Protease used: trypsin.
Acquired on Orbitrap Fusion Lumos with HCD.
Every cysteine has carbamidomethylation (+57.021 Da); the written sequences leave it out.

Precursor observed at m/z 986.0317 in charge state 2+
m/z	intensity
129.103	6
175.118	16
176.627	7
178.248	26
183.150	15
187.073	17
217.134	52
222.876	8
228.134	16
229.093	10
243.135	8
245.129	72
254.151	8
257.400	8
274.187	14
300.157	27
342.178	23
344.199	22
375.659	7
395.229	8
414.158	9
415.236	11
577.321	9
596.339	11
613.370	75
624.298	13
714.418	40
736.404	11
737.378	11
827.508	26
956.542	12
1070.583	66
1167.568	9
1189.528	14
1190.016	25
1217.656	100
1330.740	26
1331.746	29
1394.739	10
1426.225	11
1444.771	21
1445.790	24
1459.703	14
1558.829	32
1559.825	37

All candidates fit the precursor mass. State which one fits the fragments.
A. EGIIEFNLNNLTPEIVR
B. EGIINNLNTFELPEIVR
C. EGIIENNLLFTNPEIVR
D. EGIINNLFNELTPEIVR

Candidate D.

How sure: near certain
Interpreted peaks: 1217.656: y10; 613.370: y5; 1070.583: y9; 714.418: y6; 1559.825: y13+i; 1558.829: y13; 1331.746: y11+i; 300.157: b3; 827.508: y7; 1330.740: y11; 342.178: internal-INN; 1444.771: y12; 187.073: b2; 175.118: y1; 228.134: internal-IN; 274.187: y2; 624.298: b6-NH3; 956.542: y8; 737.378: b7-NH3; 596.339: y5-NH3; 736.404: b7-H2O; 229.093: internal-NN; 395.229: b4-H2O; 243.135: internal-EL